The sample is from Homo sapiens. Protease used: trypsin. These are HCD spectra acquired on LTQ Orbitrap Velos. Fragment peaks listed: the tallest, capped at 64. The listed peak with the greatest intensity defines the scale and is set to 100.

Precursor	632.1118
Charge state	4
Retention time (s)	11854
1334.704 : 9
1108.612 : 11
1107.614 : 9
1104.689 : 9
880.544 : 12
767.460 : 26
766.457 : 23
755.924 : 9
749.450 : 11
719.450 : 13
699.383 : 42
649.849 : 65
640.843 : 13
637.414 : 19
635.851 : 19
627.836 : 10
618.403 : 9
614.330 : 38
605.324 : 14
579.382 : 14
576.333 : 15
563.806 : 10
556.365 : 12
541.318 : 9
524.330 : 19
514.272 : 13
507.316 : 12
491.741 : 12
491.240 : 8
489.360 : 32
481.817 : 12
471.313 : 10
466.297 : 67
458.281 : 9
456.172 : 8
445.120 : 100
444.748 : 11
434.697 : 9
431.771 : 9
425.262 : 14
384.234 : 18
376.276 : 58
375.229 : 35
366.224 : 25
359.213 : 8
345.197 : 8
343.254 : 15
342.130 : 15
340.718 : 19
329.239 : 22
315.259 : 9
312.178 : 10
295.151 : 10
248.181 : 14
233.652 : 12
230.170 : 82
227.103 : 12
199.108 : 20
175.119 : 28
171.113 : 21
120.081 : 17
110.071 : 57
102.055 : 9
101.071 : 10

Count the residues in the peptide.
20 residues long.

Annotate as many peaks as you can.
175.119 y1 +R; 312.178 y2 +H; 425.262 y3 +L; 524.330 y4 +V; 637.414 y5 +I; 766.457 y6 +E; 1108.612 y9 +DNL; 1334.704 y11 +PE; 329.239 b1 +[TMT6plex]-V; 466.297 b2 +H; 233.652 b2++; 579.382 b3 +I; 340.718 b4++ +T; 767.460 b5 +S; 384.234 b5++; 880.544 b6 +L; 295.151 y2-NH3; 749.450 b5-H2O; 375.229 b5-H2O++; 431.771 b6-H2O++; 342.130 internal-PED; 456.172 internal-PEDN; 102.055 immonium E; 110.071 immonium H; 230.170 intact tag

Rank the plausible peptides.
[TMT6plex]-VHITSLLPTPEDNLEIVLHR (99%)